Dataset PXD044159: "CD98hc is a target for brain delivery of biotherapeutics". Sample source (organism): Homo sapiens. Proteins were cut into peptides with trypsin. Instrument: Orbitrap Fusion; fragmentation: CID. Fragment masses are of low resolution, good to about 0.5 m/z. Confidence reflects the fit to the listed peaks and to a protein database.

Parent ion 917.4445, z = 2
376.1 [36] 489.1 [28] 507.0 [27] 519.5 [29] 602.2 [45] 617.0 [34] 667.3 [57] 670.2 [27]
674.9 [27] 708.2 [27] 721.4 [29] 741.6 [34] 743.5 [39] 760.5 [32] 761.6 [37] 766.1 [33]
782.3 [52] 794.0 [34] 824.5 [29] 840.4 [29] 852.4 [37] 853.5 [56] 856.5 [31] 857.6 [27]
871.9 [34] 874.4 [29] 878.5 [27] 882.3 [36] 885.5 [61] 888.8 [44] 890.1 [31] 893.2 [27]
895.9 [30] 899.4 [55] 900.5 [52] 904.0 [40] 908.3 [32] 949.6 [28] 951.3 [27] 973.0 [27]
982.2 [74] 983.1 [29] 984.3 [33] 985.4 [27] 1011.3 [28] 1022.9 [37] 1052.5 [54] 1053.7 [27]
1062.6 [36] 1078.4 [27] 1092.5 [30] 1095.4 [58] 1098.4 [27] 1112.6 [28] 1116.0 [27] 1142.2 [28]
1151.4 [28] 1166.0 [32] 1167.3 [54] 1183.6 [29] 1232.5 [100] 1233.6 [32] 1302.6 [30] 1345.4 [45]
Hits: {"YSTHLHLAEDC(+57.02)MK(+229.16)": "99%"}
Chemical formula: C76[13C]4H125N20[15N]O24S2; Error: -0.4 ppm; Explained intensity: 34%; Bonds covered: 7 of 12; From protein: Syntaxin-binding protein 1 (STXBP1, P61764); Position in protein: 344-356; Taxon: Homo sapiens; Measured neutral mass: 1832.874 Da; Order taken from the database: Y1-H4, A8-E9, C11-M12
Annotated peaks:
mz,ion
376.1,y1
489.1,b4
602.2,b5
617.0,y8^2+
667.3,y3
782.3,y4
852.4,b7
908.3,p-H2O^2+
982.2,y6
983.1,y6 M+1
1052.5,b9
1078.4,y7-NH3
1095.4,y7
1167.3,b10
1232.5,y8
1233.6,y8 M+1
1345.4,y9